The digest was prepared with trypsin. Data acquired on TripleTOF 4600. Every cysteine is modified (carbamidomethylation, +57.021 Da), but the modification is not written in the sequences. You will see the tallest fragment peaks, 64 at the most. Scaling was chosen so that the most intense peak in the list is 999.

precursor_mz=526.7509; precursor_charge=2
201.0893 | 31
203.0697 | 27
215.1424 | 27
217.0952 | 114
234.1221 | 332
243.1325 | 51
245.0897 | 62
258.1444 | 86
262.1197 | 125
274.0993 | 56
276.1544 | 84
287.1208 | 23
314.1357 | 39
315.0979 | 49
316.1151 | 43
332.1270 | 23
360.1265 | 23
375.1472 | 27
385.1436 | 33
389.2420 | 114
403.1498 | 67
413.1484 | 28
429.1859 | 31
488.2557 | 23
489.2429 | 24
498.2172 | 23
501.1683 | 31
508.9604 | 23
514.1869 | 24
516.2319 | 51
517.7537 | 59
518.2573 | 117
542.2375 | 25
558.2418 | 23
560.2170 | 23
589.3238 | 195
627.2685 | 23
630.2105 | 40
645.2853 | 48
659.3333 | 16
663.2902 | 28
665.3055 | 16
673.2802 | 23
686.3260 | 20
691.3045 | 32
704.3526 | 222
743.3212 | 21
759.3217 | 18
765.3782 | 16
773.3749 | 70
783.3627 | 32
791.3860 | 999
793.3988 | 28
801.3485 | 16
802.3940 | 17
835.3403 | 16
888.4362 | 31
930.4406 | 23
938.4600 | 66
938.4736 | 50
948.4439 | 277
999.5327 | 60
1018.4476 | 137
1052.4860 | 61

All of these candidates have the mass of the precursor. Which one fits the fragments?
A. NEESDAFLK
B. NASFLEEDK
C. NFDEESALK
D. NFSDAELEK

Best fit: D
Counting the matched b and y ions gives 1 for A, 1 for B, 3 for C and 7 for D.

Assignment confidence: 0.99
What each peak is:
- 201.09: internal-AE
- 203.07: internal-SD
- 234.12: a2
- 245.09: b2-17
- 258.14: y2-18
- 262.12: b2
- 276.15: y2
- 316.12: internal-DAE
- 332.13: b3-17
- 389.24: y3
- 403.15: internal-SDAE
- 517.75: p-18^2
- 589.32: y5
- 704.35: y6
- 773.37: y7-18
- 791.39: y7
- 938.46: y8